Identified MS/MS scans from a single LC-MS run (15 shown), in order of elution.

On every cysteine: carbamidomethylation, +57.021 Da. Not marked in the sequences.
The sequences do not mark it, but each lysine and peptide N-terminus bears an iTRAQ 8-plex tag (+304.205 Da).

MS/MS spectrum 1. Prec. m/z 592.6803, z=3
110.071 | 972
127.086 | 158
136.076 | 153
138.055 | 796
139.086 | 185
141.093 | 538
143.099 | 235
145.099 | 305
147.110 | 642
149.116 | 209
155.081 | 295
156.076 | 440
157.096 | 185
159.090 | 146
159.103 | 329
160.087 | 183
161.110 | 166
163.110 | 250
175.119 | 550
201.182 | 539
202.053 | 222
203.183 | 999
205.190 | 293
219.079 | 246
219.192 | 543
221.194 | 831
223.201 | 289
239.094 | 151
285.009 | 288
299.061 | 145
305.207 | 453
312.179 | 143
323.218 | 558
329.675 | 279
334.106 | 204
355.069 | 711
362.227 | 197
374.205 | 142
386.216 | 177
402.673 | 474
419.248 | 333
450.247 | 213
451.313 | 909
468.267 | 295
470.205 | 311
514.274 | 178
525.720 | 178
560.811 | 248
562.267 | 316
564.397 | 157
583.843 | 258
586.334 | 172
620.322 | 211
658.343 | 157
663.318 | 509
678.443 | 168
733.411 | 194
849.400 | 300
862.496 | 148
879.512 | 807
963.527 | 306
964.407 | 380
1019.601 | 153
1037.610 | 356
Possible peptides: {"HSEIQQANLK": "probable, 90%"}
Calculated mass: 1775.0151 Da
Matched intensity: 15%
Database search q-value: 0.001
Fragment annotation: [(110.071, "Imm-H"), (329.675, "b3 2+"), (386.216, "b4 2+"), (450.247, "b5 2+"), (451.313, "y1"), (514.274, "b6 2+"), (564.397, "y2"), (658.343, "b3"), (678.443, "y3")]

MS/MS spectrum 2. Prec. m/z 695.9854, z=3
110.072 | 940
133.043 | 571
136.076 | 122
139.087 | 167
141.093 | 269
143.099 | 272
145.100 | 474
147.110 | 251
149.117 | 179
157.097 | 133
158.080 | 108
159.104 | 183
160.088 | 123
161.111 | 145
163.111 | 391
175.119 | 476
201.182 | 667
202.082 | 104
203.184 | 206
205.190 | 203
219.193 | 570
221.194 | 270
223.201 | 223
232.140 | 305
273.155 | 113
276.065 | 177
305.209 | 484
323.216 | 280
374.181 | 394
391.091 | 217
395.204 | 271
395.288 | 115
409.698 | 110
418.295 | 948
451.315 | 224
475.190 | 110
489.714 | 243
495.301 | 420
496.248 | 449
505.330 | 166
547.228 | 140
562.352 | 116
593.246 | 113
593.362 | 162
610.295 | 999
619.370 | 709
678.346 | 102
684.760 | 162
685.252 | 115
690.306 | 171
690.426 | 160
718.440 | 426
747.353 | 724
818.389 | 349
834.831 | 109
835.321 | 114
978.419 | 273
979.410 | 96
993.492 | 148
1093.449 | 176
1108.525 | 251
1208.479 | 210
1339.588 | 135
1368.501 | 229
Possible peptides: {"ISGGVCDDCAHNTYGR": "secure, 99%"}
Calculated mass: 2084.9311 Da
Matched intensity: 60%
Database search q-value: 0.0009
Fragment annotation: [(110.072, "Imm-H"), (133.043, "Imm-C(cam)"), (136.076, "Imm-Y"), (157.097, "int. GV"), (175.119, "y1"), (202.082, "int. SGG"), (232.140, "y2"), (276.065, "int. CD"), (374.181, "y6 2+"), (391.091, "int. CDD"), (395.204, "y3"), (409.698, "y7 2+"), (418.295, "b1"), (489.714, "y8 2+"), (496.248, "y4"), (505.330, "b2"), (547.228, "y9 2+"), (562.352, "b3"), (610.295, "y5"), (619.370, "b4"), (684.760, "y11 2+"), (690.306, "p-NH3 3+"), (718.440, "b5"), (747.353, "y6"), (818.389, "y7"), (834.831, "y15 2+"), (978.419, "y8"), (993.492, "b7"), (1093.449, "y9"), (1108.525, "b8"), (1208.479, "y10"), (1339.588, "b10"), (1368.501, "y11")]

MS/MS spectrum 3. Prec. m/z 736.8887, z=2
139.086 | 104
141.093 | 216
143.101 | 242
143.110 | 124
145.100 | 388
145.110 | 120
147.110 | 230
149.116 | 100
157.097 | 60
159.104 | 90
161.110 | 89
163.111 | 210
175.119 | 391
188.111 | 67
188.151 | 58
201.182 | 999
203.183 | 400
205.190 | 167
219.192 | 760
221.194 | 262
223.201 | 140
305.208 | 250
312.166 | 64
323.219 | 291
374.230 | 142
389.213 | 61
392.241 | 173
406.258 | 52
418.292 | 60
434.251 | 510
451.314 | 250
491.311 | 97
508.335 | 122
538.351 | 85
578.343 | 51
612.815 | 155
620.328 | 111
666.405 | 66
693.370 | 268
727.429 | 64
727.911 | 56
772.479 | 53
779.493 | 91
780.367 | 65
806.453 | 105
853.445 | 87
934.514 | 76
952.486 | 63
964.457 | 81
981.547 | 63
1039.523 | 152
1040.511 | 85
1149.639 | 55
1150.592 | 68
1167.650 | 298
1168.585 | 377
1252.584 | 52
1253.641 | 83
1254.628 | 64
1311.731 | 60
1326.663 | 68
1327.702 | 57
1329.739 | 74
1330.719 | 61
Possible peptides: {"EWCGQGK": "probable, 90%"}
Calculated mass: 1471.7703 Da
Matched intensity: 16%
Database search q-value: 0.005
Fragment annotation: [(305.208, "intact tag"), (406.258, "a1"), (434.251, "b1"), (451.314, "y1"), (491.311, "y2-NH3"), (508.335, "y2"), (620.328, "b2"), (780.367, "b3"), (853.445, "y5"), (1039.523, "y6")]

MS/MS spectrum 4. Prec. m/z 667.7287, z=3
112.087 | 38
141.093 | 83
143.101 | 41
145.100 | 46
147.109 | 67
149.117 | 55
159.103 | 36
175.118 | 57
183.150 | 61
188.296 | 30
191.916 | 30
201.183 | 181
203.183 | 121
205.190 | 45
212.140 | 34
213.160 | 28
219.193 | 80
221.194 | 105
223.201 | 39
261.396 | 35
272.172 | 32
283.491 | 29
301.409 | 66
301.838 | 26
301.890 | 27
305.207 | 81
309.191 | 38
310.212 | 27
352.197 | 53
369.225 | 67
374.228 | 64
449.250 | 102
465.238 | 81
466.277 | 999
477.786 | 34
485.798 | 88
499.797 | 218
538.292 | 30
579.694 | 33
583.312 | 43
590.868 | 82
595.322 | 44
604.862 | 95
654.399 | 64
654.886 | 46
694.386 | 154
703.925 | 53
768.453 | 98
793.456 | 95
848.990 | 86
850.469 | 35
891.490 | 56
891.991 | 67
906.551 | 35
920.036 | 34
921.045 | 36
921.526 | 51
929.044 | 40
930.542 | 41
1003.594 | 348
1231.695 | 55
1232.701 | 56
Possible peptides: {"CTKPIVVEPPPR": "secure, 99%"}
Calculated mass: 2000.1702 Da
Matched intensity: 54%
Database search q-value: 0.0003
Fragment annotation: [(112.087, "Imm-R-NH3"), (175.118, "y1"), (213.160, "int. IV"), (272.172, "y2"), (310.212, "int. PIV"), (352.197, "y3-NH3"), (369.225, "y3"), (449.250, "y4-NH3"), (465.238, "b1"), (466.277, "y4"), (499.797, "b3 2+"), (538.292, "a2"), (595.322, "y5"), (604.862, "b5 2+"), (654.399, "b6 2+"), (694.386, "y6"), (703.925, "b7 2+"), (768.453, "b8 2+"), (793.456, "y7"), (906.551, "y8"), (1003.594, "y9")]

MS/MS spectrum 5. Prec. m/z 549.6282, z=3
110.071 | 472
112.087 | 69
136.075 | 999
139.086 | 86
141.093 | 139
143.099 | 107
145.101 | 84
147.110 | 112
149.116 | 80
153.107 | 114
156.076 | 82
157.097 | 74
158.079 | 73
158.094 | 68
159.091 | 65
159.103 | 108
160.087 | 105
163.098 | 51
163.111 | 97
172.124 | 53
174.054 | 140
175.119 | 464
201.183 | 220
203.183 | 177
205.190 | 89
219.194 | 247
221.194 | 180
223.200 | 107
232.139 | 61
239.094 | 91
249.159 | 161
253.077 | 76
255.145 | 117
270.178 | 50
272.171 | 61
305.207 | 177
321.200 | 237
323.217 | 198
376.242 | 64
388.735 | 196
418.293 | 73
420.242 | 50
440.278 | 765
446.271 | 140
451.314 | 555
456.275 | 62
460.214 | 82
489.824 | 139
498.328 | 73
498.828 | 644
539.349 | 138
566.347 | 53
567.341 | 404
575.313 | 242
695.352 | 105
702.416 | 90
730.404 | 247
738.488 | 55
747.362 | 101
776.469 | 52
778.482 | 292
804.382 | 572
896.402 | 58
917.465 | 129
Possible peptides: {"YVYLGGDEGTLR": "secure, 99%"}
Calculated mass: 1645.8618 Da
Matched intensity: 39%
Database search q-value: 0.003
Fragment annotation: [(112.087, "Imm-R-NH3"), (136.075, "Imm-Y"), (158.094, "y1-NH3"), (175.119, "y1"), (440.278, "a1"), (446.271, "y4"), (539.349, "a2"), (567.341, "b2"), (575.313, "y5"), (702.416, "a3"), (730.404, "b3"), (747.362, "y7"), (804.382, "y8"), (917.465, "y9")]

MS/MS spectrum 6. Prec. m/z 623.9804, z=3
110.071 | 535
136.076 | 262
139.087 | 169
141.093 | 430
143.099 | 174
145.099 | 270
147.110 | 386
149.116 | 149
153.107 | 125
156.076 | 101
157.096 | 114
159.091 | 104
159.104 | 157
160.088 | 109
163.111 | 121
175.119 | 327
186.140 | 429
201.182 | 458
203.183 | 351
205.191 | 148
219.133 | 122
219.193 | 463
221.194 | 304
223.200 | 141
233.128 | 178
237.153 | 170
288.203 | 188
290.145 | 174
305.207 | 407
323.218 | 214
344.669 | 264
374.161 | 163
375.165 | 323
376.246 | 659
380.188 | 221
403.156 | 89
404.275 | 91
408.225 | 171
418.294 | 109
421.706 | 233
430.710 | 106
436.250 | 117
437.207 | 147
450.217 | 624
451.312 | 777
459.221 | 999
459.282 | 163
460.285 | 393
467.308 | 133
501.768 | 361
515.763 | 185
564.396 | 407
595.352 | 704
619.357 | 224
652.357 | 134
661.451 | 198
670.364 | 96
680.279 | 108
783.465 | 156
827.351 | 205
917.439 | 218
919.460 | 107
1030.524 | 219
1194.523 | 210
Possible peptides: {"APPVNPYFTSSDDR": "probable, 90%"}
Calculated mass: 1868.9211 Da
Matched intensity: 11%
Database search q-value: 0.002
Fragment annotation: [(136.076, "Imm-Y"), (175.119, "y1"), (290.145, "y2"), (376.246, "b1"), (680.279, "y6"), (783.465, "b5"), (827.351, "y7")]

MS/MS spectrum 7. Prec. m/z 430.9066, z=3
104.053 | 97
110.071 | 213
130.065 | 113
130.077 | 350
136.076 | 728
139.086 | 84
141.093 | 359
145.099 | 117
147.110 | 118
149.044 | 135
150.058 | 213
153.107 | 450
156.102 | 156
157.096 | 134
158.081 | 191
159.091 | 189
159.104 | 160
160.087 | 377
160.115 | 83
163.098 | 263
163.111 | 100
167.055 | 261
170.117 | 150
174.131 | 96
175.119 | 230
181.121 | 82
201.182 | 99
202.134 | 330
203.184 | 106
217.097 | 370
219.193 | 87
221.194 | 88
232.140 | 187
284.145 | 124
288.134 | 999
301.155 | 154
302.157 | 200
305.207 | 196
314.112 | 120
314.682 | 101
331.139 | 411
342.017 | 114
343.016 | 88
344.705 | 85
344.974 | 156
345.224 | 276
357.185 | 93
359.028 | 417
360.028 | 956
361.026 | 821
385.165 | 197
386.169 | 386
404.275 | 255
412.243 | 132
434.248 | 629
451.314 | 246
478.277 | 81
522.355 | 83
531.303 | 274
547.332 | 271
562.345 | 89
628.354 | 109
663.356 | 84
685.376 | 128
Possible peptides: {"VSDGPWLGR": "probable, 90%"}
Calculated mass: 1289.7035 Da
Matched intensity: 12%
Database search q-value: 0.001
Fragment annotation: [(159.091, "Imm-W"), (175.119, "y1"), (232.140, "y2"), (314.682, "y5 2+"), (345.224, "y3"), (404.275, "b1"), (531.303, "y4"), (628.354, "y5"), (663.356, "b4"), (685.376, "y6")]

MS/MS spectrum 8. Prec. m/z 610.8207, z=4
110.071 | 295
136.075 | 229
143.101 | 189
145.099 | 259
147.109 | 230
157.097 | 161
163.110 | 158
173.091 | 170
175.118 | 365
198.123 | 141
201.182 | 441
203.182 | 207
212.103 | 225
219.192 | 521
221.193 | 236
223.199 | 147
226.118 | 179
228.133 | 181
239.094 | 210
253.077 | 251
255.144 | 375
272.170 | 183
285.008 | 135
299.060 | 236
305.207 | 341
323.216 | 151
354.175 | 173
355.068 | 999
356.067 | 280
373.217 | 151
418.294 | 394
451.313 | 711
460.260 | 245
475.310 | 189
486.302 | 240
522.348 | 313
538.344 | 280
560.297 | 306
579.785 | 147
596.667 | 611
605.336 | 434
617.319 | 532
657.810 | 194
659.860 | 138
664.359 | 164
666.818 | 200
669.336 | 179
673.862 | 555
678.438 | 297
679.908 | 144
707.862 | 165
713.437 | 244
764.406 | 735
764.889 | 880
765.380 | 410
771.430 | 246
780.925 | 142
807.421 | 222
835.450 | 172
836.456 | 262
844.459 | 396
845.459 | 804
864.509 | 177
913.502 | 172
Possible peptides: {"VCWVGHDSSLTVADASK": "probable, 90%"}
Calculated mass: 2439.2678 Da
Matched intensity: 14%
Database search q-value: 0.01
Fragment annotation: [(110.071, "Imm-H"), (451.313, "y1"), (538.344, "y2"), (579.785, "b7 2+"), (657.810, "b9-H2O 2+"), (666.818, "b9 2+"), (764.889, "b11-H2O 2+")]

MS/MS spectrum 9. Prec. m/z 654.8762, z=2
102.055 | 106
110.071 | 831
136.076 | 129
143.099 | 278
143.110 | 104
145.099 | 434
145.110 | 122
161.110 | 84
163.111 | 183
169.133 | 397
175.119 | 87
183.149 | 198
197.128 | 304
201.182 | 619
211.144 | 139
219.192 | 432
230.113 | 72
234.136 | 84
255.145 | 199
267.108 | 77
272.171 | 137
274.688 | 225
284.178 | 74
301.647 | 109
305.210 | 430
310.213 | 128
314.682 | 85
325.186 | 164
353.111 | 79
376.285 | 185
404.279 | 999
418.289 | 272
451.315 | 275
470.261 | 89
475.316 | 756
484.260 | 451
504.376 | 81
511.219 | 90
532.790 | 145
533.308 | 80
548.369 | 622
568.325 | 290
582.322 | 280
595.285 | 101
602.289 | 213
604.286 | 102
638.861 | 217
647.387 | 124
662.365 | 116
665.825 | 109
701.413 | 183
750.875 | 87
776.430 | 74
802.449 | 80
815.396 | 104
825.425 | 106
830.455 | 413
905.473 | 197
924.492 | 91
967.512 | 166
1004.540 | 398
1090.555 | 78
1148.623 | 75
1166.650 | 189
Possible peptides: {"VEEYVLPR": "secure, 99%"}
Calculated mass: 1307.7392 Da
Matched intensity: 21%
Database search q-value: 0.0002
Fragment annotation: [(102.055, "Imm-E"), (136.076, "Imm-Y"), (175.119, "y1"), (255.145, "y2-NH3"), (272.171, "y2"), (305.210, "intact tag"), (376.285, "a1"), (404.279, "b1"), (647.387, "y5"), (662.365, "b3"), (776.430, "y6"), (825.425, "b4"), (905.473, "y7"), (924.492, "b5")]

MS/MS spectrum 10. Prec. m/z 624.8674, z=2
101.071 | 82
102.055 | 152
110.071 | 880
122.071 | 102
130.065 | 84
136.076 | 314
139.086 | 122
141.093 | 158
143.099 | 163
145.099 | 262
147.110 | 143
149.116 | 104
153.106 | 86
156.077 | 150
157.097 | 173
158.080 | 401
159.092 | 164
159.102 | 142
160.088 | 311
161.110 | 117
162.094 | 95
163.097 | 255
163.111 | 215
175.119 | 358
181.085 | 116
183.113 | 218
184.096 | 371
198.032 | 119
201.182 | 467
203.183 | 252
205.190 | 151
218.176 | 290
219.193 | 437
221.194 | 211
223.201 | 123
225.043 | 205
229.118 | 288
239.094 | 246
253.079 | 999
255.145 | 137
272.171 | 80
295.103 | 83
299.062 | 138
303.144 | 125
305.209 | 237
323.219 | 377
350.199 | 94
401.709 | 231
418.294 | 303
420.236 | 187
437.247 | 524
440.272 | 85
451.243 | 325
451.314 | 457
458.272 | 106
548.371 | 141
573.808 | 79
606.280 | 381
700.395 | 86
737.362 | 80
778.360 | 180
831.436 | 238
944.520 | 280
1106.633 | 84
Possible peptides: {"IMLEVSPR": "probable, 90%"}
Calculated mass: 1247.7214 Da
Matched intensity: 12%
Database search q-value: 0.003
Fragment annotation: [(102.055, "Imm-E"), (175.119, "y1"), (255.145, "y2-NH3"), (272.171, "y2"), (305.209, "intact tag"), (418.294, "b1"), (458.272, "y4"), (700.395, "y6"), (831.436, "y7")]

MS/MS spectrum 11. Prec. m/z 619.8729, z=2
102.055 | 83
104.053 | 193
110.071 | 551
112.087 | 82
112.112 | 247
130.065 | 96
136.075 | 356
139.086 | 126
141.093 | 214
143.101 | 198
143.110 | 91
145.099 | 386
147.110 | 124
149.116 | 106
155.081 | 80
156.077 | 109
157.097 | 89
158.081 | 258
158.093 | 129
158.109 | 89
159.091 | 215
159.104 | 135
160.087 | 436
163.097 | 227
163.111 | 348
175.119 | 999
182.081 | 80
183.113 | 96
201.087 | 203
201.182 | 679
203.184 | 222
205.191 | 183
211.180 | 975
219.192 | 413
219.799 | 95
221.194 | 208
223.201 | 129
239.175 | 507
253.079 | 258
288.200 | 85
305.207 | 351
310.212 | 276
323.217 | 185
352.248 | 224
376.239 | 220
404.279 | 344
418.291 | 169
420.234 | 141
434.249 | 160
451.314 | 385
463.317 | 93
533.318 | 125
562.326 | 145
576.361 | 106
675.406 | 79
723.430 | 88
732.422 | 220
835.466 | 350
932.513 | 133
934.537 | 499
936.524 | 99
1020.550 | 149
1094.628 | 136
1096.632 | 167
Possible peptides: {"VTAFIVER": "probable, 90%"}
Calculated mass: 1237.7337 Da
Matched intensity: 15%
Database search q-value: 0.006
Fragment annotation: [(102.055, "Imm-E"), (112.087, "Imm-R-NH3"), (158.093, "y1-NH3"), (175.119, "y1"), (404.279, "b1"), (576.361, "b3"), (723.430, "b4"), (835.466, "y7")]

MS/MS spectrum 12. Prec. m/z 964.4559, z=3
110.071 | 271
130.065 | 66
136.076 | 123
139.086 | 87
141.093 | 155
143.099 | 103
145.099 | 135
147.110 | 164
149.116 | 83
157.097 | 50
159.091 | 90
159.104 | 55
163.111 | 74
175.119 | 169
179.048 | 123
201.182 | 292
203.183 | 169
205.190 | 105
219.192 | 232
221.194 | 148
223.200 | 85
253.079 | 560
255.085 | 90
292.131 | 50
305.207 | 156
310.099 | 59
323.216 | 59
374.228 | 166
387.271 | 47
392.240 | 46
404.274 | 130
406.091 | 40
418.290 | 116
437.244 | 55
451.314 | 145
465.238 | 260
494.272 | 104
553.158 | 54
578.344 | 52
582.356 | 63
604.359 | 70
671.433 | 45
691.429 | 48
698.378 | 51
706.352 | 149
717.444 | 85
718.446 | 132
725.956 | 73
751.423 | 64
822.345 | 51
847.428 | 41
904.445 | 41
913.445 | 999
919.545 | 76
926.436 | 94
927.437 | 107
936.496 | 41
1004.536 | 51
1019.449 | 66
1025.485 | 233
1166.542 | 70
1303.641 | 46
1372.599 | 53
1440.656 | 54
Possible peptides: {"CPAVDGDFPTFFAHPDDCSK": "probable, 90%"}
Calculated mass: 2890.3516 Da
Matched intensity: 15%
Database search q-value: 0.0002
Fragment annotation: [(110.071, "Imm-H"), (437.244, "a1"), (451.314, "y1"), (465.238, "b1"), (698.378, "y3"), (847.428, "b5"), (904.445, "b6"), (1025.485, "y6"), (1166.542, "b8")]

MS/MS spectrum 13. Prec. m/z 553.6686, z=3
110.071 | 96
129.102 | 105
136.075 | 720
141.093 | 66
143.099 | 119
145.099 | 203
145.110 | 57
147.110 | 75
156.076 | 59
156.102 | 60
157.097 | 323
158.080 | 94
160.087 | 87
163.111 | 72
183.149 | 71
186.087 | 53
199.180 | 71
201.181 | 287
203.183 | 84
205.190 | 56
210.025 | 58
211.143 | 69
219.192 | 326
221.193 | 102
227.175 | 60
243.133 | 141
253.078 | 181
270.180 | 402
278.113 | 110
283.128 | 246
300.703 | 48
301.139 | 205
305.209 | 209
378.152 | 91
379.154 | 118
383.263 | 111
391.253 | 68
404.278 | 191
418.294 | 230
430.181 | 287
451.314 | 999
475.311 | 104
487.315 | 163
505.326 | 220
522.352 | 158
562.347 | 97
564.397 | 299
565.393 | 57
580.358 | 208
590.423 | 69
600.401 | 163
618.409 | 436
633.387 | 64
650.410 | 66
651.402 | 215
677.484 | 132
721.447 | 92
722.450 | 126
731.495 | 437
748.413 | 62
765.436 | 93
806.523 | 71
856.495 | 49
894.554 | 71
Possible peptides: {"ISLLYNAEK": "secure, 99%"}
Calculated mass: 1657.9864 Da
Matched intensity: 43%
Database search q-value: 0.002
Fragment annotation: [(136.075, "Imm-Y"), (186.087, "int. NA"), (199.180, "int. LL-CO"), (227.175, "int. LL"), (278.113, "int. YN"), (305.209, "intact tag"), (418.294, "b1"), (451.314, "y1"), (487.315, "b2-H2O"), (505.326, "b2"), (562.347, "y2-H2O"), (580.358, "y2"), (600.401, "b3-H2O"), (618.409, "b3"), (633.387, "y3-H2O"), (731.495, "b4"), (748.413, "y4-NH3"), (765.436, "y4"), (894.554, "b5")]

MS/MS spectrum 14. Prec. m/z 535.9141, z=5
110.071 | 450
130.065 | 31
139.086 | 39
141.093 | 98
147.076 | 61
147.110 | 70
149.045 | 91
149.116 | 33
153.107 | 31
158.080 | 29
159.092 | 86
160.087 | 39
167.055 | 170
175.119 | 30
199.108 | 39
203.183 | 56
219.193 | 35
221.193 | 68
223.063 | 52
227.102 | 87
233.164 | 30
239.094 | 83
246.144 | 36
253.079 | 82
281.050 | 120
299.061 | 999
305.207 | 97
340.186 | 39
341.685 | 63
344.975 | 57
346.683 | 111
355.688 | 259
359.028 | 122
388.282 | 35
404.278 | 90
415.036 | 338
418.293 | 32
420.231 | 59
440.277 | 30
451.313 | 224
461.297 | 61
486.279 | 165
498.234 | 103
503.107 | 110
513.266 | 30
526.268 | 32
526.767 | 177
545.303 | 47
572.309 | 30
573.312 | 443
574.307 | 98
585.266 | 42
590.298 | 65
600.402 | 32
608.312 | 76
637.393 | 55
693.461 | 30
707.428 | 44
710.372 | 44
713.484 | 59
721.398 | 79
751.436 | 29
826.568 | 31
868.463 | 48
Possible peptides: {"DSTLFIKPELTANWK": "probable, 90%"}
Calculated mass: 2674.5462 Da
Matched intensity: 12%
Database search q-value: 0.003
Fragment annotation: [(159.092, "Imm-W"), (420.231, "b1"), (451.313, "y1"), (590.298, "b3-H2O"), (608.312, "b3"), (637.393, "y2"), (707.428, "b7 2+"), (721.398, "b4"), (751.436, "y3"), (868.463, "b5")]

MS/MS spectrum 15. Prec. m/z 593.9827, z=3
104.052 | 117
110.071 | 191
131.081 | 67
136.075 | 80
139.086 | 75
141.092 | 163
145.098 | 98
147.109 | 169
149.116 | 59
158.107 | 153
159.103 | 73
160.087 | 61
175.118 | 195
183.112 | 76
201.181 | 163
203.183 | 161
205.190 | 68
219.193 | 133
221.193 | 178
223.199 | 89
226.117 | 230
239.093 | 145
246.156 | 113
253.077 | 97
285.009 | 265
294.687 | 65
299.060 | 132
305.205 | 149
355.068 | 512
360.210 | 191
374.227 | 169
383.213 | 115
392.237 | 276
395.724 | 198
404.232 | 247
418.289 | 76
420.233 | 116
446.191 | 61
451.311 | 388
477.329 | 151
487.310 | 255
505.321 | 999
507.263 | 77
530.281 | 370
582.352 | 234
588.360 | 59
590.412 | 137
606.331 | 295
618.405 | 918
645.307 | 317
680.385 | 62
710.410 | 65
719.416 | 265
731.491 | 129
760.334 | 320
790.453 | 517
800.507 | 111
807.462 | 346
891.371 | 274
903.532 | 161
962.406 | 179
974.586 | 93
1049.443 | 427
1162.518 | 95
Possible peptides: {"SLIISAMDDFHAR": "secure, 99%"}
Calculated mass: 1778.9292 Da
Matched intensity: 45%
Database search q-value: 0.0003
Fragment annotation: [(104.052, "Imm-M"), (110.071, "Imm-H"), (175.118, "y1"), (246.156, "y2"), (383.213, "y3"), (392.237, "b1"), (446.191, "y7 2+"), (477.329, "a2"), (487.310, "b2-H2O"), (505.321, "b2"), (530.281, "y4"), (590.412, "a3"), (618.405, "b3"), (645.307, "y5"), (731.491, "b4"), (760.334, "y6"), (800.507, "b5-H2O"), (891.371, "y7"), (962.406, "y8"), (1049.443, "y9"), (1162.518, "y10")]

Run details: The sample was sourced from Penaeus vannamei. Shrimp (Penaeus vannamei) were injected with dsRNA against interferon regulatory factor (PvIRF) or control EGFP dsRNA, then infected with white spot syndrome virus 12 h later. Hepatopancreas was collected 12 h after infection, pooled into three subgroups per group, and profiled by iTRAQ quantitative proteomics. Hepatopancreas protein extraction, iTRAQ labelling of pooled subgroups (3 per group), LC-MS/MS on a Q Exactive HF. Recorded for this sample: material: hepatopancreas; treatment: white spot syndrome virus infection; time: 12 h post infection. Enzyme used for proteolysis: trypsin. Acquisition instrument: Q Exactive HF.